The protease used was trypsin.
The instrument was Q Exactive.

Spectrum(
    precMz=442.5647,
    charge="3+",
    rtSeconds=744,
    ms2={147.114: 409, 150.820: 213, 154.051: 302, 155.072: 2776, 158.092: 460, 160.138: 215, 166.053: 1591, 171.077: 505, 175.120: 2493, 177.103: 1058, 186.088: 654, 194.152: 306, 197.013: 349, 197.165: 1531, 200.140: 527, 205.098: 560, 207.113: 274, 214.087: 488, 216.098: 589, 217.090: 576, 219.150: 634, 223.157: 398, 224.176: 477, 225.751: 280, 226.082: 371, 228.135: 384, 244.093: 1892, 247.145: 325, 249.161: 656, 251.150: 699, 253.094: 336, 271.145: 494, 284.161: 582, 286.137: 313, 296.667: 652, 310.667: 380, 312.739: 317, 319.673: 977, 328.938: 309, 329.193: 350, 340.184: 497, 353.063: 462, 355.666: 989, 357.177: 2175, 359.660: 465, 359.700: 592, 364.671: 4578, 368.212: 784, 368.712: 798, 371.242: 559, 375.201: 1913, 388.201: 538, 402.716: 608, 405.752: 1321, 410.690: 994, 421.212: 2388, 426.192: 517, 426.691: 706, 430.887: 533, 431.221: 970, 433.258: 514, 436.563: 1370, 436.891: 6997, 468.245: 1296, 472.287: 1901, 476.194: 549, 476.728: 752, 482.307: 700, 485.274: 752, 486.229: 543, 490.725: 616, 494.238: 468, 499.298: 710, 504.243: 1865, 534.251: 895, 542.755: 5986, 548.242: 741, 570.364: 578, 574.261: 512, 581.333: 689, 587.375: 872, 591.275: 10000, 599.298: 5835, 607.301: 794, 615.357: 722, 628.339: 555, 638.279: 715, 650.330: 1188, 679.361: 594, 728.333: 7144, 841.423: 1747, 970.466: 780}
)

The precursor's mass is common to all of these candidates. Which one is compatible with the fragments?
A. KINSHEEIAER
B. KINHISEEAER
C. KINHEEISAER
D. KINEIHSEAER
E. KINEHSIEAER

KINEIHSEAER, candidate D.

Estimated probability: 99%
Interpreted peaks:
y(1)-NH3 158.092
y(1) 175.120
IN-CO internal 200.140
NE-CO internal 216.098
IH-CO internal 223.157
b(2)-H2O 224.176
NE-H2O internal 226.082
IN internal 228.135
NE internal 244.093
IH internal 251.150
y(6)-H2O^2 355.666
INE internal 357.177
b(6)-NH3^2 359.700
y(6)^2 364.671
b(6)^2 368.212
y(3) 375.201
y(7)^2 421.212
prec-H2O^3 436.563
prec-NH3^3 436.891
b(4)-NH3 468.245
y(8)-H2O^2 476.728
b(4) 485.274
y(4)-H2O 486.229
NEIH internal 494.238
y(4) 504.243
y(9)^2 542.755
b(5)-NH3 581.333
y(5) 591.275
y(10)^2 599.298
y(6) 728.333
y(7) 841.423
y(8) 970.466